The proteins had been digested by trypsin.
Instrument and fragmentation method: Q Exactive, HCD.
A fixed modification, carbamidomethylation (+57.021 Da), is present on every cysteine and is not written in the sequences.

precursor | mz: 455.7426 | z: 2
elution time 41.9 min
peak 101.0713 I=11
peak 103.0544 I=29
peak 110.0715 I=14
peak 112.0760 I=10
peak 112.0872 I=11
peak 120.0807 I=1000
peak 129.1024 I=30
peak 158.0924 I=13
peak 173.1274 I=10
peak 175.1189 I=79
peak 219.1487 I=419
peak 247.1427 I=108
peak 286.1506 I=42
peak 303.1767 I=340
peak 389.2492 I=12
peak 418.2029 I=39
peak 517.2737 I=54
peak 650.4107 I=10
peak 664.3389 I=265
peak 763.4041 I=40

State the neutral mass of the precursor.
909.471 Da, from (m/z − 1.00728) × 2.

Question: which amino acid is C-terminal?
R, arginine.

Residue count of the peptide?
It has 7 residues.

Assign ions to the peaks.
175.1189  y1
303.1767  y2
418.2029  y3
517.2737  y4
664.3389  y5
763.4041  y6
247.1427  b2
158.0924  y1-NH3
286.1506  y2-NH3
219.1487  a2
101.0713  Q immonium
112.0872  R-NH3 immonium
120.0807  F immonium

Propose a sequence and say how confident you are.
1. FVFVDQR [0.99]

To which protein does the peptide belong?
Basic helix-loop-helix ARNT-like protein 1 (BMAL1, O00327), residues 350 to 356.